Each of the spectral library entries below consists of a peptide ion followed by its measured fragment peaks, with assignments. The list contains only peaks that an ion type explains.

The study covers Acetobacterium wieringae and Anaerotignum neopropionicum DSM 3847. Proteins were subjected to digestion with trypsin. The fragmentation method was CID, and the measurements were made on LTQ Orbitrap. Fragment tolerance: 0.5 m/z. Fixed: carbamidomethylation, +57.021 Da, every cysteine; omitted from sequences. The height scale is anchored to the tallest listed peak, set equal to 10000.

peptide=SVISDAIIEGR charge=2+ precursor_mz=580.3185
187.0	1877 [b2]
361.3	3696 [y3]
474.3	10000 [y4]
487.4	2091 [y9++]
555.3	1998 [b6-H2O]
571.3	8521 [p-H2O++]
658.5	2417 [y6]
781.5	1495 [b8-H2O]
860.4	3730 [y8]
973.8	3130 [y9]
Est. probability: 99%

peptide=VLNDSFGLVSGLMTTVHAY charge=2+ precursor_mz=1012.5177
390.4	1600 [y3]
590.3	1331 [y5]
658.3	717 [b6-H2O]
691.3	4167 [y6]
822.3	1989 [y7]
829.3	739 [b8-NH3]
846.4	3770 [b8]
886.5	893 [b17++]
922.0	2054 [b18++]
927.5	1428 [b9-H2O]
928.4	4404 [b9-NH3]
929.5	1531 [b9-NH3 iso1]
935.6	1278 [y8]
945.4	5728 [b9]
946.4	972 [b9 iso1]
992.4	8320 [y9]
1079.5	10000 [y10]
1080.5	3237 [y10 iso1]
1178.6	6465 [y11]
1179.7	2192 [y11 iso1]
1185.5	1214 [b12-NH3]
1202.8	2957 [b12]
1291.7	1675 [y12]
1348.8	3923 [y13]
1417.5	1215 [b14-NH3]
1434.5	1428 [b14]
1517.7	1857 [b15-H2O]
1582.6	1039 [y15]
1583.6	971 [y15 iso1]
1616.7	1630 [b16-H2O]
Est. probability: 99%

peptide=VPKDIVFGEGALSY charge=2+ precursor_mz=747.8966
269.1	1531 [y2]
553.5	4854 [b5]
554.4	952 [b5 iso1]
621.1	719 [y6-H2O]
624.6	726 [a6]
634.4	1241 [b6-H2O]
652.4	10000 [b6]
653.5	2108 [b6 iso1]
696.2	5254 [y7]
697.3	992 [y7 iso1]
698.4	2732 [y13++]
738.7	7051 [p-H2O++]
799.5	8159 [b7]
800.5	2983 [b7 iso1]
825.2	713 [y8-H2O]
843.3	7930 [y8]
844.4	2454 [y8 iso1]
856.4	1414 [b8]
942.2	2725 [y9]
943.4	1050 [y9 iso1]
985.6	5142 [b9]
986.7	1317 [b9 iso1]
1042.5	1175 [b10]
1113.6	5005 [b11]
1114.5	1788 [b11 iso1]
1226.6	5024 [b12]
1227.6	4072 [b12 iso1]
Est. probability: 99%

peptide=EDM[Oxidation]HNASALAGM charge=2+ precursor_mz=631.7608
207.1	1098 [y2]
278.0	1580 [y3]
391.3	952 [y4]
462.2	598 [y5]
493.2	3076 [b9++]
511.1	1294 [b4-H2O]
528.7	9097 [b10++]
557.2	7285 [b11++]
622.8	2917 [p-H2O++]
714.2	856 [b6]
783.1	645 [b7-H2O]
801.2	1284 [b7]
854.3	2068 [b8-H2O or y9-NH3]
872.3	4058 [b8]
967.4	3137 [b9-H2O]
985.3	10000 [b9]
1038.3	2119 [b10-H2O]
1056.3	4570 [b10]
1095.5	865 [b11-H2O]
1113.3	1462 [b11]
Est. probability: 98%